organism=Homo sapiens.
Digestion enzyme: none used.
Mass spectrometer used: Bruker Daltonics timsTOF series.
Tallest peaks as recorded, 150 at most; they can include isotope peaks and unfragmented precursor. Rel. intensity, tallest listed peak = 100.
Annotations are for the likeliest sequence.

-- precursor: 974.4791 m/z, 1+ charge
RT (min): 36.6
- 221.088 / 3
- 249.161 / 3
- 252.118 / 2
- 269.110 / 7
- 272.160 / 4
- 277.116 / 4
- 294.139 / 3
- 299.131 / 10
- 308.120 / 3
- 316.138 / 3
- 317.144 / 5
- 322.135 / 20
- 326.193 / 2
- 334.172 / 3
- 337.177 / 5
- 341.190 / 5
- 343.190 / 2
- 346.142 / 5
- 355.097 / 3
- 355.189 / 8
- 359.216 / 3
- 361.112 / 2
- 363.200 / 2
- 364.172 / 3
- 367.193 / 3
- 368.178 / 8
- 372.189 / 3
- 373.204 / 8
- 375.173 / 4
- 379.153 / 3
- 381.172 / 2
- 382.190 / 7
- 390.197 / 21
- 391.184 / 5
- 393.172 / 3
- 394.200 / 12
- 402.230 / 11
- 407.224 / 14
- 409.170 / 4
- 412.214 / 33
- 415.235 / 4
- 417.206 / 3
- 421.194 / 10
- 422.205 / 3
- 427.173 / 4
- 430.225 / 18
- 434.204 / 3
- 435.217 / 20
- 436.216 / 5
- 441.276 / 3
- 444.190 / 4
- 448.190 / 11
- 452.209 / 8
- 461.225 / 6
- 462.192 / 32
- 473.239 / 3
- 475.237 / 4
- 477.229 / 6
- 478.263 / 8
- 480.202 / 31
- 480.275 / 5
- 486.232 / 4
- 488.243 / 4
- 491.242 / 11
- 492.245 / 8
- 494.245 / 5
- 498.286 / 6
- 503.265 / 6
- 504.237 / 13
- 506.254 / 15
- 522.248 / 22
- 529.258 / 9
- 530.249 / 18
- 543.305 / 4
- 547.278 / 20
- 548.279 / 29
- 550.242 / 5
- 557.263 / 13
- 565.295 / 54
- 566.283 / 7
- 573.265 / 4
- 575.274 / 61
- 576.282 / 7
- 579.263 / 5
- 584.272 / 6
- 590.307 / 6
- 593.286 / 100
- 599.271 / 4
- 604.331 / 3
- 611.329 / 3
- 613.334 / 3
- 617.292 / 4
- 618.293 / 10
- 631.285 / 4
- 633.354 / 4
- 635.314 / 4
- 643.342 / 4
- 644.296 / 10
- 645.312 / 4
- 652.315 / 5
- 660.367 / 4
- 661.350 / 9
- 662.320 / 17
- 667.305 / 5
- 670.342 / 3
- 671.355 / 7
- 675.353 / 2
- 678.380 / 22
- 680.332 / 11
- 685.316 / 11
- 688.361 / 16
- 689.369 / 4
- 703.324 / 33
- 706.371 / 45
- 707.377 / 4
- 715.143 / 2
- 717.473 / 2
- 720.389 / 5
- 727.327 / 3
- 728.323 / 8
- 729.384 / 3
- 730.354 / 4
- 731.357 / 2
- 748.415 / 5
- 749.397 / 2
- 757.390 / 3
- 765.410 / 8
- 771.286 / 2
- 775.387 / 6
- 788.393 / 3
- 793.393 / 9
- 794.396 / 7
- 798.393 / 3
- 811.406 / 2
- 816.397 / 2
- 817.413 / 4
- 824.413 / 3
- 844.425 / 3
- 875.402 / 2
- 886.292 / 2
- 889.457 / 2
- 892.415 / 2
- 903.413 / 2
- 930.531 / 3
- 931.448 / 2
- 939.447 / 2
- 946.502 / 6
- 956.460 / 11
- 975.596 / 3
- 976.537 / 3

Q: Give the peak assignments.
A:
269.110	y2
382.190	y3
703.324	y6
816.397	y7
272.160	b3
373.204	b4
430.225	b5
593.286	b6
706.371	b7
793.393	b8
584.272	y5-H2O
685.316	y6-H2O
798.393	y7-H2O
355.189	b4-H2O
412.214	b5-H2O
575.274	b6-H2O
688.361	b7-H2O
775.387	b8-H2O
402.230	a5
565.295	a6
678.380	a7
765.410	a8
956.460	p-H2O
322.135	int(TGY)
334.172	int(GYL)
343.190	int(AITG)
435.217	int(ITGY)
436.216	int(ITGY) iso1
576.282	b6-H2O iso1
689.369	b7-H2O iso1
707.377	b7 iso1
794.396	b8 iso1

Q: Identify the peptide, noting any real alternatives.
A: SAITGYLSY
ID confidence: 0.99

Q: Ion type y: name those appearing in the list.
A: y2, y3, y6 and y7.

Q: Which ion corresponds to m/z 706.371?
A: m/z 706.371 = b7; the first 7 residues (SAITGYL), charge 1+.